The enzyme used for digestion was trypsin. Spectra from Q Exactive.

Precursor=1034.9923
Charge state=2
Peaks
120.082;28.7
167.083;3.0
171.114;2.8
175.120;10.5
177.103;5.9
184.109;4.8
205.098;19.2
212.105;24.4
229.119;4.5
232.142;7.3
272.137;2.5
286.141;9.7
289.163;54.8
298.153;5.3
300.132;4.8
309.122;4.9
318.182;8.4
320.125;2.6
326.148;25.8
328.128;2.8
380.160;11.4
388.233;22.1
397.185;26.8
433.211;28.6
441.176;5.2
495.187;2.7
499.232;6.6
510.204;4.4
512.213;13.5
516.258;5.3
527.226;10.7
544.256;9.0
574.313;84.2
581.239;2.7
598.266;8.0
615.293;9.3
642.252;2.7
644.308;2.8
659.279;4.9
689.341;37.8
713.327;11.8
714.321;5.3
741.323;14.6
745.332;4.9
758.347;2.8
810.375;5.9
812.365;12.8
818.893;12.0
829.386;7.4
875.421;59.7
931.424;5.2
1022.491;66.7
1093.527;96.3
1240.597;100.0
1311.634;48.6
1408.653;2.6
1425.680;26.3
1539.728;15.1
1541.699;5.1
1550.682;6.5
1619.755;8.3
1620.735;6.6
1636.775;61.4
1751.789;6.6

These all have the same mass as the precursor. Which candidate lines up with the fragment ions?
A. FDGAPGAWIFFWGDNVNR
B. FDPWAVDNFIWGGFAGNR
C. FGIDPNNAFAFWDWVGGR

FGIDPNNAFAFWDWVGGR, option C. Matched b and y ions: 5 for A, 2 for B and 22 for C.

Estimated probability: 99%
Peak labels: 175.120 = y1 +R, 232.142 = y2 +G, 289.163 = y3 +G, 388.233 = y4 +V, 574.313 = y5 +W, 689.341 = y6 +D, 875.421 = y7 +W, 1022.491 = y8 +F, 1093.527 = y9 +A, 1240.597 = y10 +F, 1311.634 = y11 +A, 1425.680 = y12 +N, 1539.728 = y13 +N, 1636.775 = y14 +P, 818.893 = y14^2, 1751.789 = y15 +D, 205.098 = b2 +FG, 318.182 = b3 +I, 433.211 = b4 +D, 644.308 = b6 +PN, 758.347 = b7 +N, 829.386 = b8 +A, 272.137 = y3-17, 1408.653 = y12-17, 1619.755 = y14-17, 810.375 = y14-17^2, 741.323 = b7-17, 812.365 = b8-17, 177.103 = a2, 171.114 = GI internal, 184.109 = PN-28 internal, 212.105 = PN internal, 229.119 = ID internal, 286.141 = GID internal, 300.132 = NNA internal, 326.148 = PNN internal, 397.185 = PNNA internal, 441.176 = DPNN internal, 544.256 = PNNAF internal, 615.293 = PNNAFA internal, 120.082 = immonium F